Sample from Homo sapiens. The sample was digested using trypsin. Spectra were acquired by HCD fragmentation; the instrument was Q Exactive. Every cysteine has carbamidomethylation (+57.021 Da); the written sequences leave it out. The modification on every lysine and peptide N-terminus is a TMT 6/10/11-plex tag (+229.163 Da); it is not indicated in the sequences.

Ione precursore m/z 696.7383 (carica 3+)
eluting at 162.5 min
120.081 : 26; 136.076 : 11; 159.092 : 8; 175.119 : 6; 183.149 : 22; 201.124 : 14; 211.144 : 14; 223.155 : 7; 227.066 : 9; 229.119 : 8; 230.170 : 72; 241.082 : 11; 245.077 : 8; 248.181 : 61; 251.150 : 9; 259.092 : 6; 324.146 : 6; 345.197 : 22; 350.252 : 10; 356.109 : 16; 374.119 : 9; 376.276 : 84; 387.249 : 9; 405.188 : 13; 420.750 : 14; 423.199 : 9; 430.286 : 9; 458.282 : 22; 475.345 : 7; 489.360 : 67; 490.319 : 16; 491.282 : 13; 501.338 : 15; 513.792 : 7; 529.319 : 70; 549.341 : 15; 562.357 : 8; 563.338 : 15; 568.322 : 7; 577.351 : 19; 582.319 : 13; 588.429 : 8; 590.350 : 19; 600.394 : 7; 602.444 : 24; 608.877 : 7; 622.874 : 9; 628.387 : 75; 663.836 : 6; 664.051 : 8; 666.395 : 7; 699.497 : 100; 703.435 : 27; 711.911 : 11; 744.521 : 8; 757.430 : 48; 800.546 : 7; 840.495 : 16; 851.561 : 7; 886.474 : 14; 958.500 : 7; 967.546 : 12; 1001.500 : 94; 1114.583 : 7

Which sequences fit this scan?
DIAVEEDLSSTPLLK
Confidence: fairly high

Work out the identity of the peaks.
- internal PL-CO, 183.149
- internal LS, 201.124
- internal PL, 211.144
- internal ED-H2O, 227.066
- internal VE, 229.119
- tag ion, 230.170
- internal EE-H2O, 241.082
- internal ED, 245.077
- internal EE, 259.092
- b_1, 345.197
- y_4²⁺, 350.252
- internal EED-H2O, 356.109
- internal EED, 374.119
- y_1, 376.276
- a_2, 430.286
- b_2, 458.282
- y_2, 489.360
- b_3, 529.319
- a_4, 600.394
- y_3, 602.444
- b_4, 628.387
- y_4, 699.497
- b_5, 757.430
- y_5, 800.546
- b_6, 886.474
- b_7, 1001.500
- b_8, 1114.583

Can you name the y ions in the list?
y1, y2, y3, y4 and y5.